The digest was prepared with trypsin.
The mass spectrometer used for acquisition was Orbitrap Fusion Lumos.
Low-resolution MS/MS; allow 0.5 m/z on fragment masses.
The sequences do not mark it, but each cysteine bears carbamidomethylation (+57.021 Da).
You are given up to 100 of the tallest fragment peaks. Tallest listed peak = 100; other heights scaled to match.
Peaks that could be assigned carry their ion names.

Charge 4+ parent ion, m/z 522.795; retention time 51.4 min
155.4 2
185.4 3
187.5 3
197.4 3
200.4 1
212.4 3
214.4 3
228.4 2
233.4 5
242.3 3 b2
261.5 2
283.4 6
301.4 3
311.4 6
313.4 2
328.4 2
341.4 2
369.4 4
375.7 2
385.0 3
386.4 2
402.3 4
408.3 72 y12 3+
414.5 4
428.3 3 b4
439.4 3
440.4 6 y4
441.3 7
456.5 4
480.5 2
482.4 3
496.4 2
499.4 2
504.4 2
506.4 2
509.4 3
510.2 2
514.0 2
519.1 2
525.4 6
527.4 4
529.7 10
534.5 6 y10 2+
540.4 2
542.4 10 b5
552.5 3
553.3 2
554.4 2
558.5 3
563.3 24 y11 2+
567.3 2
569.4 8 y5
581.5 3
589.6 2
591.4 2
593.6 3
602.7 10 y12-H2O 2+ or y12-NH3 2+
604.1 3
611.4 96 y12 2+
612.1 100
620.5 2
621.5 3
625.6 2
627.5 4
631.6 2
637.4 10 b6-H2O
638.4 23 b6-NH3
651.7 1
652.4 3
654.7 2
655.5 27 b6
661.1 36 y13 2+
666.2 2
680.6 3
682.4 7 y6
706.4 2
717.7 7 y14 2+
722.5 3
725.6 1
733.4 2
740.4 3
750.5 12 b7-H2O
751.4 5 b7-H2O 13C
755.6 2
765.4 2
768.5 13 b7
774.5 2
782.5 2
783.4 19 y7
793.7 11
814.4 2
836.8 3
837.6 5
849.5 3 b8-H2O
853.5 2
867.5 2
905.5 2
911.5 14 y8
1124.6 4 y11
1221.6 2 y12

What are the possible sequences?
QIGENLIVPGGVKTIEAHGR
Confidence: 0.99

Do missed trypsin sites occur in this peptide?
Total missed: 1 (after K13).

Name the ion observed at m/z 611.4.
Ion: y12 2+. m/z: 611.4. Corresponds to the last 12 residues (PGGVKTIEAHGR), charge 2+.